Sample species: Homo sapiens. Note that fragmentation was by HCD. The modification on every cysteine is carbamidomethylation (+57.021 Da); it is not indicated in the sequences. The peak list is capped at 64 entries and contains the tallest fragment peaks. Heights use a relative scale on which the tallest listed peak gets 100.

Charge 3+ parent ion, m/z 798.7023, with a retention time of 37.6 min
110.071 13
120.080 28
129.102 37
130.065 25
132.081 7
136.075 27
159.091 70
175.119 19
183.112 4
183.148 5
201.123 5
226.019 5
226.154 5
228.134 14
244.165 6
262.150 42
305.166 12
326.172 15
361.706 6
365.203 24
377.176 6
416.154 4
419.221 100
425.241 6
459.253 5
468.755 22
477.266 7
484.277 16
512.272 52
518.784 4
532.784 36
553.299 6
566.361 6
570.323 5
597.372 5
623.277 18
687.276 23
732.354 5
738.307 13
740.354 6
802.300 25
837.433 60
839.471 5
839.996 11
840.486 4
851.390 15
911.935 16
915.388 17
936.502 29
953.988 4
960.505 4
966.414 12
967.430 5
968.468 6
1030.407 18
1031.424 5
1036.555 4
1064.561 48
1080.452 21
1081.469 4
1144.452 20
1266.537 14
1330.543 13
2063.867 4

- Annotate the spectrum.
  175.119 = y1, 262.150 = y2, 377.176 = y3, 687.276 = y5, 802.300 = y6, 915.388 = y7, 1030.407 = y8, 1144.452 = y9, 1330.543 = y10, 365.203 = b3, 512.272 = b4, 305.166 = b5++, 361.706 = b6++, 837.433 = b7, 419.221 = b7++, 936.502 = b8, 468.755 = b8++, 1064.561 = b9, 532.784 = b9++, 740.354 = b12++, 623.277 = y5-CH4SO, 738.307 = y6-CH4SO, 851.390 = y7-CH4SO, 966.414 = y8-CH4SO, 1080.452 = y9-CH4SO, 1266.537 = y10-CH4SO, 484.277 = a4, 228.134 = VQ internal, 326.172 = PLD internal, 416.154 = WND internal, 425.241 = PLDV internal, 553.299 = PLDVQ internal, 110.071 = imm(H), 120.080 = imm(F), 136.075 = imm(Y), 159.091 = imm(W)

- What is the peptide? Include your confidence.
  1. RAHFPLDVQWNDLDYM[Oxidation]DSR | very strong

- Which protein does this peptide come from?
  Lysosomal alpha-glucosidase (GAA, P10253), residues 393 to 411.

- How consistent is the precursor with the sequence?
  Theoretical m/z 798.7026; mass error -0.3 ppm.